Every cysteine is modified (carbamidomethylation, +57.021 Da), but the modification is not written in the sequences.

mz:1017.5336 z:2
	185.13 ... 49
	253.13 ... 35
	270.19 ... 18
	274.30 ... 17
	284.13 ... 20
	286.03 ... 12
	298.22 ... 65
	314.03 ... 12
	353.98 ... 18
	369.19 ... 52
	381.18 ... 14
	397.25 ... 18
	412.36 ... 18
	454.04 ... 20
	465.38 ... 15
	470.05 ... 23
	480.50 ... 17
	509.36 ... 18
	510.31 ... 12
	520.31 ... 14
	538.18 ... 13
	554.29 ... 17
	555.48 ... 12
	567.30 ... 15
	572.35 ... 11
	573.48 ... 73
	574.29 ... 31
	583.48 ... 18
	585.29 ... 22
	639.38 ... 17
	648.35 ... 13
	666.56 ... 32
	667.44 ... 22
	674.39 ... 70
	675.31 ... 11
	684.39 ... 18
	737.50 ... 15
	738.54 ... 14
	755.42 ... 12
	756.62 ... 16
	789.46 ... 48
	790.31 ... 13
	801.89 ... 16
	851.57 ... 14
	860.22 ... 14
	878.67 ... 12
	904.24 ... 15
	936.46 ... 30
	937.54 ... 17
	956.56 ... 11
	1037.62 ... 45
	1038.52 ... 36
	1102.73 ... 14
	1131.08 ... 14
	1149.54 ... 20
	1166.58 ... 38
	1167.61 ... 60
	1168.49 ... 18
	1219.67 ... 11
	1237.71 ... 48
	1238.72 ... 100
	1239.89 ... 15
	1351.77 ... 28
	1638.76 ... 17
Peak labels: 185.13 -> b2, 270.19 -> a3, 274.30 -> y2, 298.22 -> b3, 397.25 -> b4, 573.48 -> y5, 574.29 -> y5 M+1, 583.48 -> b6, 674.39 -> y6, 675.31 -> y6 M+1, 684.39 -> b7, 789.46 -> y7, 790.31 -> y7 M+1, 936.46 -> y8, 937.54 -> y8 M+1, 1037.62 -> y9, 1038.52 -> y9 M+1, 1149.54 -> y10-NH3, 1166.58 -> y10, 1219.67 -> y11-H2O, 1237.71 -> y11
Assignment: LAIVGETLAETFDTPAMVR, 99%
Mass error: +1.1 ppm
Cleavages seen: 13 of 18
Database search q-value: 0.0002
Species: Methylorubrum extorquens
Measured neutral mass: 2033.053 Da

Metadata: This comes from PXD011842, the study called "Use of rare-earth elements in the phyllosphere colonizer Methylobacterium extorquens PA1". The sample under study is from Methylorubrum extorquens PA1. Experimental condition: strain: PA1; material: bacterial cells. Protease: trypsin. Spectra were recorded on Orbitrap Fusion using HCD fragmentation. The fragment scans are low resolution (about ±0.5 m/z).